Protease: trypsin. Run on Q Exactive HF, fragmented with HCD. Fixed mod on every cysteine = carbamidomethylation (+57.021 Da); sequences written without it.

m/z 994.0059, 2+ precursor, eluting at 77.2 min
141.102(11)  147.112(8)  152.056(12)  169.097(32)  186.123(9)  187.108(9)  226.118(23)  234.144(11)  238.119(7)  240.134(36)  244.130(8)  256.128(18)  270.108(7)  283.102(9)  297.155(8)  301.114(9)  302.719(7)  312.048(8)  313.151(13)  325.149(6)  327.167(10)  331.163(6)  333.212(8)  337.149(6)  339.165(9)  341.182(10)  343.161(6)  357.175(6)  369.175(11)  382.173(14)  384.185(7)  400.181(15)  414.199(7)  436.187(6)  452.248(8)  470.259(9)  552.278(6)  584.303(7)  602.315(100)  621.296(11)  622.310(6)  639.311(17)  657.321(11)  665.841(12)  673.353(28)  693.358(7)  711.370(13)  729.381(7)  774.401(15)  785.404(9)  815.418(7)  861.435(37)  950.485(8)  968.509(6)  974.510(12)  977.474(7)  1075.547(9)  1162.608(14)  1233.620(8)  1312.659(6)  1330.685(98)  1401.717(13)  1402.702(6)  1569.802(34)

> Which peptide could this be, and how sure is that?
GSVSSPAAPASTISTAPGDVSK [99%]

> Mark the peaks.
602.315: y6
1330.685: y14
861.435: y9
240.134: internal PAA
1569.802: y17
169.097: internal PA
673.353: y7
226.118: b3-H2O
256.128: internal SPA
639.311: b8-H2O
774.401: y8
400.181: b5-H2O
1162.608: y12
1401.717: y15
313.151: b4-H2O
974.510: y10
665.841: y14 2+
234.144: y2
141.102: internal PA-CO
657.321: b8
369.175: internal PGDV
327.167: internal SPAA
785.404: y17 2+
1075.547: y11
470.259: internal PASTI
187.108: internal SV
244.130: b3
147.112: y1
333.212: y3
1233.620: y13
584.303: y6-H2O
270.108: internal PGD
238.119: internal SPA-H2O
343.161: internal SSPA
1312.659: y14-H2O
331.163: b4
357.175: internal PAST